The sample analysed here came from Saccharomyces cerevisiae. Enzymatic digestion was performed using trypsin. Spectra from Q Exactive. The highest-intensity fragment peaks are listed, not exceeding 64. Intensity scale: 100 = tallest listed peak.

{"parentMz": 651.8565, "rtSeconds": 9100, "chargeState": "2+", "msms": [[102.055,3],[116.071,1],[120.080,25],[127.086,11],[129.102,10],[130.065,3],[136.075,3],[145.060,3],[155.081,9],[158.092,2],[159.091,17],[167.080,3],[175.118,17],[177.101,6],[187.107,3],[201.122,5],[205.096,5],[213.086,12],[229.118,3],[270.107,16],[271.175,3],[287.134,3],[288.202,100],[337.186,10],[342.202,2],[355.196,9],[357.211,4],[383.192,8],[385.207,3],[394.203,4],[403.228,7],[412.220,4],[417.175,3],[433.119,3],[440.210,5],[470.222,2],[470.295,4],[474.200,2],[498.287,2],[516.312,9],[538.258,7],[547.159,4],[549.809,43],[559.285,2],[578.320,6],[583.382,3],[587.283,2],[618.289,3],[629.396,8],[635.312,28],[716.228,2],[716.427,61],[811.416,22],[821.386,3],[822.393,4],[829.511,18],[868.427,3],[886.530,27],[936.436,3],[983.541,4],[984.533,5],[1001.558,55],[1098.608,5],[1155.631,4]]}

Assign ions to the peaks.
y1 175.118
y2 288.202
y3 403.228
y4 516.312
y5 629.396
y6 716.427
y7 829.511
y8 886.530
y9 1001.558
y10 1098.608
y10^2 549.809
y11 1155.631
y11^2 578.320
b2 205.096
b4 417.175
b5 474.200
b6 587.283
y1-NH3 158.092
y2-NH3 271.175
y9-H2O 983.541
y9-NH3 984.533
a2 177.101
a6 559.285
internal GP-CO 127.086
internal GP 155.081
internal IS 201.122
internal PN[Deamidated] 213.086
internal LD 229.118
internal GPN[Deamidated] 270.107
internal LLD 342.202
internal PN[Deamidated]GI 383.192
internal PN[Deamidated]GIS 470.222
imm(F) 120.080

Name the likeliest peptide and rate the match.
FGPN[Deamidated]GISLLDLR [0.99]

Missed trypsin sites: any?
None present.